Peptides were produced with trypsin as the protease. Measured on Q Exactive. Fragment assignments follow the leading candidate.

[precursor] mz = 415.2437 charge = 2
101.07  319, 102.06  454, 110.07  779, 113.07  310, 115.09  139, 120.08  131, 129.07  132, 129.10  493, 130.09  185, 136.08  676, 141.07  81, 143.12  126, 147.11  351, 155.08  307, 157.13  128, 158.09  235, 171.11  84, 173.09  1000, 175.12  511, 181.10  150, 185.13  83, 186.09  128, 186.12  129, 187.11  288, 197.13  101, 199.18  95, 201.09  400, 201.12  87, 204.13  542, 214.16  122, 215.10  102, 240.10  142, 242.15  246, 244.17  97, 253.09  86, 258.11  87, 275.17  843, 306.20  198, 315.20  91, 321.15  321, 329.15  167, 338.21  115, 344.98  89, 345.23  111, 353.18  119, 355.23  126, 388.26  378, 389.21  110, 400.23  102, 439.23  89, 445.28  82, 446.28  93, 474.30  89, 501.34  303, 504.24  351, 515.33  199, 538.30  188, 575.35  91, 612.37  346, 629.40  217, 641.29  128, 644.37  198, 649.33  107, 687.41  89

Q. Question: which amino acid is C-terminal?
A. Lysine (K)

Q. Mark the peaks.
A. 147.11 (y1 +K); 204.13 (y2 +G); 275.17 (y3 +A); 388.26 (y4 +I); 501.34 (y5 +L); 629.40 (y6 +Q); 315.20 (y6(2+)); 201.09 (b2 +AE); 329.15 (b3 +Q); 129.10 (y1-H2O); 130.09 (y1-NH3); 186.12 (y2-H2O); 187.11 (y2-NH3); 612.37 (y6-NH3); 173.09 (a2); 242.15 (int. IAG); 355.23 (int. QLI); 101.07 (imm(Q)); 102.06 (imm(E))

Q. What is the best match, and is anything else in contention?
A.
1) AEQLIAGK (confidence 99%)

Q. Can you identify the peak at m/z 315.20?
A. m/z 315.20, ion y6(2+), the last 6 residues (QLIAGK), charge 2+.

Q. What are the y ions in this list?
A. y1, y2, y3, y4, y5 and y6.

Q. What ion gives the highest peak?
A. That peak, m/z 173.09, is a2: the first 2 residues (AE), charge 1+, minus CO.

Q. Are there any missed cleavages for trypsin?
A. No missed cleavages.